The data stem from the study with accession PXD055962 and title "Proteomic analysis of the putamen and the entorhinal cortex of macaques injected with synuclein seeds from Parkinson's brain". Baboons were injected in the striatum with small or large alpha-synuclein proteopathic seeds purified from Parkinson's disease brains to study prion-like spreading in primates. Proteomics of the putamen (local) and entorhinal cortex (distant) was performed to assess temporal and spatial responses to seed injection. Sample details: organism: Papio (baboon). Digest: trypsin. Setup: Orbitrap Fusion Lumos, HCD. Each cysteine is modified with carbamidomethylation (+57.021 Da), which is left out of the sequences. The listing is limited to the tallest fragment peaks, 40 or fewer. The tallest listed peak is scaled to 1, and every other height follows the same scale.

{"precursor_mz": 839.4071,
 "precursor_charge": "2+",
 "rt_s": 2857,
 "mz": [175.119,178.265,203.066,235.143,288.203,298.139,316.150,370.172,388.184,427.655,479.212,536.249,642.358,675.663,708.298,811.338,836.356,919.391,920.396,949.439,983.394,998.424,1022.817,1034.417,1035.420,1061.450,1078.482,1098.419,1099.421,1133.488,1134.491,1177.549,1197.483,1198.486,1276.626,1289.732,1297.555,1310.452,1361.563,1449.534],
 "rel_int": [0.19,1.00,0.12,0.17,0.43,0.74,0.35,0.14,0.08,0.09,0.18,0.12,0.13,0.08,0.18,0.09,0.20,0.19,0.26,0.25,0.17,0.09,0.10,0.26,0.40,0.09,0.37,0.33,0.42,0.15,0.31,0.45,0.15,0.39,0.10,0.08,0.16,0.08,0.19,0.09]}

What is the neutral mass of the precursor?
The calculation (m/z − 1.00728) × 2 returns 1676.800 Da.

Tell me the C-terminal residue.
Arginine, R.

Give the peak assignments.
175.119 (y1) | 536.249 (y4) | 708.298 (y6) | 836.356 (y7) | 949.439 (y8) | 1061.450 (y9-NH3) | 1078.482 (y9) | 1177.549 (y10) | 1276.626 (y11)

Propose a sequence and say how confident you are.
ISGGSVVELQGDEMTR (prob. 0.99)
Looks chimeric with: DSLYVDGDCTM(+15.99)DIR (2+, m/z 838.35): 203.066 (b2) | 288.203 (y2) | 316.150 (b3) | 479.212 (b4) | 811.338 (y6) | 983.394 (y8) | 1098.419 (y9) | 1197.483 (y10)